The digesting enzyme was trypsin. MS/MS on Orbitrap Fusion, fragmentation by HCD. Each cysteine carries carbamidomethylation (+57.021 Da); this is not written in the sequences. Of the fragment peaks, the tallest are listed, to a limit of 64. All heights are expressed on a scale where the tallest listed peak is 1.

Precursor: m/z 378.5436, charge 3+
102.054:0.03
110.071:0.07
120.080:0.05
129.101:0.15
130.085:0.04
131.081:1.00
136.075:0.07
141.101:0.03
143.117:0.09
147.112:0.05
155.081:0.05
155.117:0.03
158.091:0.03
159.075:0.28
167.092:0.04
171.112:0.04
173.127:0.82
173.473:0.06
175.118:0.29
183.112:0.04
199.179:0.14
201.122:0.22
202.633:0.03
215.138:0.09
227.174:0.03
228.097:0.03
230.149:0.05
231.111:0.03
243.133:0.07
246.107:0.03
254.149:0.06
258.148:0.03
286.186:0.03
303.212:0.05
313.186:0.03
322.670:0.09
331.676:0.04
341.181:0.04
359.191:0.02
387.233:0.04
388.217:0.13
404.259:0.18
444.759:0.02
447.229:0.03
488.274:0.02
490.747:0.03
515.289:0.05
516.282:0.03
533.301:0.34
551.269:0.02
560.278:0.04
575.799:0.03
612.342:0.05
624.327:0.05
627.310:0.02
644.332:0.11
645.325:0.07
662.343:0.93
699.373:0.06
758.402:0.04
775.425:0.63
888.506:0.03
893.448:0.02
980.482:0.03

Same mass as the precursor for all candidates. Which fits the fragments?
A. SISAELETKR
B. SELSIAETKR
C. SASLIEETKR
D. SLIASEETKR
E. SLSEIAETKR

Option C, SASLIEETKR.

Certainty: 0.99
Identified fragments:
175.118	y1 +R
303.212	y2 +K
404.259	y3 +T
202.633	y3++
533.301	y4 +E
662.343	y5 +E
331.676	y5++
775.425	y6 +I
388.217	y6++
888.506	y7 +L
444.759	y7++
488.274	y8++ +S
159.075	b2 +SA
246.107	b3 +S
359.191	b4 +L
158.091	y1-NH3
286.186	y2-NH3
387.233	y3-NH3
515.289	y4-H2O
258.148	y4-H2O++
644.332	y5-H2O
322.670	y5-H2O++
758.402	y6-NH3
228.097	b3-H2O
341.181	b4-H2O
131.081	a2
173.127	internal SL-CO
183.112	internal SL-H2O
199.179	internal LI-CO
201.122	internal SL
215.138	internal IE-CO
227.174	internal LI
230.149	internal TK
243.133	internal IE
102.054	imm. E